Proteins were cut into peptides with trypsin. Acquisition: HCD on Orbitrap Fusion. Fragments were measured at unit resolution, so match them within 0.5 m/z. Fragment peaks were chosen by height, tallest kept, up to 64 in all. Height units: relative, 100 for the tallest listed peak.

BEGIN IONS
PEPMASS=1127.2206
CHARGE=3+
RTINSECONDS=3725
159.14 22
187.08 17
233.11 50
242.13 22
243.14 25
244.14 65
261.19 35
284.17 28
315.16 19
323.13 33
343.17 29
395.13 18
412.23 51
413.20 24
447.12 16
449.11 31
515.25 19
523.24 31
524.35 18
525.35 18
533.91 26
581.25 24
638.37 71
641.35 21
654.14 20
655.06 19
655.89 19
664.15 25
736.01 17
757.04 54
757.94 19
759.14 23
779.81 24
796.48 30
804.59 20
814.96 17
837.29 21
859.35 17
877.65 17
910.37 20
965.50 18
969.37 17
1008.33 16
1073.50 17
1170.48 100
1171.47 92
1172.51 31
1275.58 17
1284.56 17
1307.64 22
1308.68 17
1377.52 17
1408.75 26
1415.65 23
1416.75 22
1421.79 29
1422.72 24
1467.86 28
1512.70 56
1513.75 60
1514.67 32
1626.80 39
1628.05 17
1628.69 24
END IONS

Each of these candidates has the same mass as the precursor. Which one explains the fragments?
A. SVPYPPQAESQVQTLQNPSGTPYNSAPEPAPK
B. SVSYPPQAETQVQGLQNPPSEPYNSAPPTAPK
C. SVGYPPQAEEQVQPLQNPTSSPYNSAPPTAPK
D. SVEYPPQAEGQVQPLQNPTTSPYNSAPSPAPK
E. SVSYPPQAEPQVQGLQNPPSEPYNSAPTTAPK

A; SVPYPPQAESQVQTLQNPSGTPYNSAPEPAPK.

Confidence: 99%
Identified fragments: 244.14: y2 +PK | 315.16: y3 +A | 412.23: y4 +P | 638.37: y6 +PE | 796.48: y8 +SA | 910.37: y9 +N | 1073.50: y10 +Y | 1170.48: y11 +P | 1415.65: y14 +SGT | 1626.80: y16 +NP | 187.08: b2 +SV | 284.17: b3 +P | 447.12: b4 +Y | 641.35: b6 +PP | 969.37: b9 +QAE | 877.65: b16 2+ | 395.13: y4-NH3 | 523.24: y5-H2O | 159.14: a2 | 757.04: y15 2+ or b14 2+ | 1512.70: y15 or b14 | 1171.47: y11 13C | 1416.75: y14 13C